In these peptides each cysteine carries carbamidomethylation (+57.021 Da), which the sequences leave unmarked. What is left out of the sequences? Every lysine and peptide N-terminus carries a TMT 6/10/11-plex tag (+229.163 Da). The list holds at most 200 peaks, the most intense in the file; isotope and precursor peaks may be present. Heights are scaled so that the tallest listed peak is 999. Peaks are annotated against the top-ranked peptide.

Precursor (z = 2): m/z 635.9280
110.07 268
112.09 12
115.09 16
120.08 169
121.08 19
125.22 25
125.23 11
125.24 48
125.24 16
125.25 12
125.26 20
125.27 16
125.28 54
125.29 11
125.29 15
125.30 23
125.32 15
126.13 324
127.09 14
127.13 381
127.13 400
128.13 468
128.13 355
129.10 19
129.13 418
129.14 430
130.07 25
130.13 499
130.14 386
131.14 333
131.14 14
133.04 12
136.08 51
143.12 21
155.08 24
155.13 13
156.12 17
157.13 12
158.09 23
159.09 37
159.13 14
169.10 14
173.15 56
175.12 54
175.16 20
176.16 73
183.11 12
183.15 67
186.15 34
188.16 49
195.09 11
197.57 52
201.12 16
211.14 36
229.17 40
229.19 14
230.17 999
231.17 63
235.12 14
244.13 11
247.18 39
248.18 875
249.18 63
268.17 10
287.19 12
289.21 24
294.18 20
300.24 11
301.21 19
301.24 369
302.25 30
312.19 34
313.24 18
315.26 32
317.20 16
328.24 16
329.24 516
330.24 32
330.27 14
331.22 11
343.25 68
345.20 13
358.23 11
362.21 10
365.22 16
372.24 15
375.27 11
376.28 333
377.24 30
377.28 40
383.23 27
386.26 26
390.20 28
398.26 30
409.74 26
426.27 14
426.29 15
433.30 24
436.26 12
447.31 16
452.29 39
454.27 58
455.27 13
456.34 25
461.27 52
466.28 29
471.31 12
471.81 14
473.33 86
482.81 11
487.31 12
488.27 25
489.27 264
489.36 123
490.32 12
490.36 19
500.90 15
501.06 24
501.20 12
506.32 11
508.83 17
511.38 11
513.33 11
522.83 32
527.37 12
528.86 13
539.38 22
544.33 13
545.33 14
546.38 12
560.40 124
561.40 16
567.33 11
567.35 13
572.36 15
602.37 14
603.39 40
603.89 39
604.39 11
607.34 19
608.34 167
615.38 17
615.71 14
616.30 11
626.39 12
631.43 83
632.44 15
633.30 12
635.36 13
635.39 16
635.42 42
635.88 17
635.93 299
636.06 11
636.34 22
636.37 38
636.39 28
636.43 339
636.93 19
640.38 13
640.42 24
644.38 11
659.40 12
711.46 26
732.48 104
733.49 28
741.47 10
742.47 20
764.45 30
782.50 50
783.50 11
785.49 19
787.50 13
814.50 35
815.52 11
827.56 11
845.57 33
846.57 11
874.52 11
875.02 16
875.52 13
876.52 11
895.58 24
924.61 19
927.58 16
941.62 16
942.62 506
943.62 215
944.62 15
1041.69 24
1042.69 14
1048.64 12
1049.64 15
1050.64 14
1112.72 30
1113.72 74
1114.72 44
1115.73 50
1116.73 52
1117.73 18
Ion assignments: tag ion = 230.17; b1 = 329.24; y7 = 942.62; reporter = 130.13; reporter = 128.13; reporter = 129.14; reporter = 129.13; reporter = 127.13; reporter = 130.14; reporter = 127.13; a1 = 301.24; reporter = 128.13; reporter = 131.14; y1 = 376.28; reporter = 126.13; precursor++ = 635.93; y7 isotope = 943.62; y3 = 560.40; y2 = 489.36; y5 = 732.48; y4 = 631.43; tag ion isotope = 231.17; int PLTAA = 454.27; b6 = 782.50; y1 isotope = 377.28; int PLT = 312.19; y6 = 845.57; b1 isotope = 330.24; a1 isotope = 302.25; y5 isotope = 733.49; int PLTA = 383.23; b5 = 711.46; b7 = 895.58; b4 = 640.42; b3 = 539.38; int PLT-H2O = 294.18; y7-H2O = 924.61; y2 isotope = 490.36; y3 isotope = 561.40; y4 isotope = 632.44; b2 = 426.29; y7 2nd isotope = 944.62; y7++ = 471.81; reporter = 131.14; int PLTAA isotope = 455.27; int PLTAAI = 567.35; int TAA = 244.13; a3 = 511.38; y6-H2O = 827.56; b6 isotope = 783.50; y5-NH3++ = 358.23; y6 isotope = 846.57
Call: VPLTAAIK 0.99
Molecular formula: C54[13C]8H109N11[15N]2O14
Matched intensity: 61%
Bond coverage: 7 of 7
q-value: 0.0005
From protein: Calcium-transporting ATPase (atp2a2b, A0A8C5AQV0)
Species: Gadus morhua
Precursor neutral mass: 1269.841 Da

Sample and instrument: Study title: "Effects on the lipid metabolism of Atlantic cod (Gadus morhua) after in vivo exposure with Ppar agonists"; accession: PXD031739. The material is from Gadus morhua. The sample: material: liver. Cleaved with trypsin. Fragmentation by HCD; spectra measured on Q Exactive.